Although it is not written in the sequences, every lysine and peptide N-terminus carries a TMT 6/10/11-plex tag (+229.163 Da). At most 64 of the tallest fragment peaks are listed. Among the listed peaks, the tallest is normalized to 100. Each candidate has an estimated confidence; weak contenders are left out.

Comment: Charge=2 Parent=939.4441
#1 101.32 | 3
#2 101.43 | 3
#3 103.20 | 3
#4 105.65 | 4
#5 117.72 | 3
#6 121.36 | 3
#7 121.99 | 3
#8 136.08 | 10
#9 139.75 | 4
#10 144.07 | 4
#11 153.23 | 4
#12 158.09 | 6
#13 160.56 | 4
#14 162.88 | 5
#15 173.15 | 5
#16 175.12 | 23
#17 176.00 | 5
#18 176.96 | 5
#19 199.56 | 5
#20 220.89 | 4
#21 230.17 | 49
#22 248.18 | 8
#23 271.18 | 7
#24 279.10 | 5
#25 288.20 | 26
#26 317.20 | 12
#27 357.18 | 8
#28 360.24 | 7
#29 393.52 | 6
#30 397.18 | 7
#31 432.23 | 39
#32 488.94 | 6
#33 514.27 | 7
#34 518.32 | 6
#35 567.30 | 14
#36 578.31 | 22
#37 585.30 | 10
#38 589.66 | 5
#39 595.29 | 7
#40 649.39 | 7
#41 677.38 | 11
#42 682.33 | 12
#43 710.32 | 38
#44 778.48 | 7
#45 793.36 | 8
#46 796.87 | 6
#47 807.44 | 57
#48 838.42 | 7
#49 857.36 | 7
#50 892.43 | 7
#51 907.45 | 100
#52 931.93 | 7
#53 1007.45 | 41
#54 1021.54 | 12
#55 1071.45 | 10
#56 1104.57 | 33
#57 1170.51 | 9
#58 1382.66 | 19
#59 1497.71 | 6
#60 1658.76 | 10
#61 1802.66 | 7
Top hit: SDYDM[+15.9949]VDYLNELR
Match probability: 0.99
Monoisotopic mass: 1876.8716 Da
Share of listed intensity explained: 71%
Bonds covered: 8 of 12
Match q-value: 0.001
Protein: Importin subunit beta-1 (KPNB1, A0A8C0Q8I4)
Protein positions: 750-762
Measured neutral mass: 1876.874 Da
Residues the ladder does not order: V6-D7, Y8-E11
Fragment matches:
136.08,Imm-Y
158.09,y1-NH3
175.12,y1
230.17,tag ion
271.18,y2-NH3
288.20,y2
317.20,b1
357.18,LNE internal
432.23,b2
514.27,y4-NH3
567.30,a3
595.29,b3
682.33,a4
710.32,b4
793.36,b5-CH4SO
807.44,y6
857.36,b5
907.45,prec-CH4SO²⁺
1007.45,b7-CH4SO
1021.54,y8
1071.45,b7
1104.57,y9-CH4SO
1170.51,b8-CH4SO
1382.66,y11-CH4SO

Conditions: Sampled organism(s): Canis lupus familiaris. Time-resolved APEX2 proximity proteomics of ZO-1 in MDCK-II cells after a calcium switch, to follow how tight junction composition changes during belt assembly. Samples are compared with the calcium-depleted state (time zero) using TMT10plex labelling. Protease: trypsin. Acquisition was done on Orbitrap Fusion Lumos.